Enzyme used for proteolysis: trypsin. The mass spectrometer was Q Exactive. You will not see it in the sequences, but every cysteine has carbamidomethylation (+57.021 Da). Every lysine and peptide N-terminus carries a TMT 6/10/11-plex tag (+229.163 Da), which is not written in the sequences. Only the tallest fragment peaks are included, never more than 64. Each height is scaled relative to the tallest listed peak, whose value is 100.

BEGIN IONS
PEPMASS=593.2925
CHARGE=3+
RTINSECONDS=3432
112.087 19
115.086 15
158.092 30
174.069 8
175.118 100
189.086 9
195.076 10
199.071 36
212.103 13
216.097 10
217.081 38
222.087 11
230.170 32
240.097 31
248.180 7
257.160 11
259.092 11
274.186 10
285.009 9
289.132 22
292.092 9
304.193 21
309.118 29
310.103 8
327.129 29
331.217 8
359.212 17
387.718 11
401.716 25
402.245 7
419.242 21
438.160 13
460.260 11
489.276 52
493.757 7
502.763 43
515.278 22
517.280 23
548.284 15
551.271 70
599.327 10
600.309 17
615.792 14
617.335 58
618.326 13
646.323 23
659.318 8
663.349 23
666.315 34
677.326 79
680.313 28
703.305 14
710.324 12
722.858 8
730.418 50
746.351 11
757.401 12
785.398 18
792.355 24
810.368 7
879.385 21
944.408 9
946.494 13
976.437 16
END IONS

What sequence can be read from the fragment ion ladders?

The neutral mass of the precursor (m/z 593.2925, 3+) is 1776.856 Da.

y series, read from the C-terminus, beginning at water plus a proton (19.018):
y1 175.118: +156.100 = R
y3 419.242: +244.124 = a gap that may be F + P, or L/I + M (this step gives no order)
y4 548.284: +129.042 = E
y5 677.326: +129.042 = E
y6 792.355: +115.029 = tentatively D
y7 879.385: +87.030 = S
y8 976.437: +97.052 = P
Whole peptide (MH+) minus the last y ion: 801.43 = a gap, left open

The b series is read from the N-terminus and starts from a proton (1.007):
b1 359.212: +358.205 = E with the terminal +229.16
b2 460.260: +101.048 = T
b3 517.280: +57.020 = G
b4 646.323: +129.043 = E

Across the two ladders, b 646.323 to the complement of y 976.437: 156.11 = R

Combined: ETGERPS{115.029}EE{244.124}R. These steps give only the mass of each gap.

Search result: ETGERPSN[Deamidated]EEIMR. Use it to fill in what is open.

115.029 = N[Deamidated] (calculated 115.027)
244.124 = IM (calculated 244.125)
The whole peptide comes to 1776.852 Da, against 1776.856 measured.

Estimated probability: 99%
Annotated peaks:
112.087: imm(R-NH3)
158.092: y(1)-NH3
175.118: y(1)
230.170: whole tag
259.092: internal EE
289.132: y(2)-NH3
331.217: a(1)
359.212: b(1)
401.716: b(5)²⁺
419.242: y(3)
460.260: b(2)
493.757: b(7)²⁺
517.280: b(3)
548.284: y(4)
551.271: b(8)²⁺
615.792: b(9)²⁺
618.326: a(4)
646.323: b(4)
659.318: y(5)-H2O
677.326: y(5)
680.313: b(10)²⁺
710.324: y(12)²⁺
785.398: b(5)-NH3
792.355: y(6)
879.385: y(7)
976.437: y(8)